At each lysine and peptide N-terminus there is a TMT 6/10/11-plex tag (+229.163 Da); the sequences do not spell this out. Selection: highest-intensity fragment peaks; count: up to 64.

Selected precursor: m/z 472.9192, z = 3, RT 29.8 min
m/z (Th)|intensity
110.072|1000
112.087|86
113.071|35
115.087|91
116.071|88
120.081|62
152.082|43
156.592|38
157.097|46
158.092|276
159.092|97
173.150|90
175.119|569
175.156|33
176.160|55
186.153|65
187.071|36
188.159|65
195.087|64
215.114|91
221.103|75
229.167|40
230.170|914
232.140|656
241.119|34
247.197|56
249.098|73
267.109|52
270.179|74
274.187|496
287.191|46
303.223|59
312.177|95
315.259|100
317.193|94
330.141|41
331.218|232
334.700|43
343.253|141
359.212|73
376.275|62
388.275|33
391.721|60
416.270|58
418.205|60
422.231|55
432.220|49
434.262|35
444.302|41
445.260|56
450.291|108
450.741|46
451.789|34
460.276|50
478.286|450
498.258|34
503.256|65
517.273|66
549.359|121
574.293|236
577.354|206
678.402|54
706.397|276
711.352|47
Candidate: TFVEHGVADGR
Probability: 0.99
Modifications: only the fixed ones | Formula: C59[13C]4H98N17[15N]O19 | Calculated mass: 1415.7360 Da | Cleavages seen: 9 of 10 | From protein: monodehydroascorbate reductase (NADH) (KIW84_070820, A0A9D4ZSE2) | Location: 72-82 | Species: Pisum sativum | Measured neutral mass: 1415.736 Da
Ion assignments: 175.119 is y1 | 232.140 is y2 | 418.205 is y4 | 517.273 is y5 | 574.293 is y6 | 711.352 is y7 | 331.218 is b1 | 478.286 is b2 | 577.354 is b3 | 706.397 is b4 | 422.231 is b5++ | 450.741 is b6++ | 158.092 is y1-NH3 | 215.114 is y2-NH3 | 330.141 is y3-NH3 | 460.276 is b2-H2O | 303.223 is a1 | 450.291 is a2 | 549.359 is a3 | 678.402 is a4 | 157.097 is internal GV | 187.071 is internal AD | 195.087 is internal HG | 249.098 is internal EH-H2O | 267.109 is internal EH | 110.072 is immonium H | 112.087 is immonium R-NH3 | 120.081 is immonium F | 230.170 is intact tag

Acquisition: Organism: Lathyrus oleraceus subsp. oleraceus. Enzymatic digestion was performed using trypsin. MS instrument: Q Exactive | fragmentation: HCD.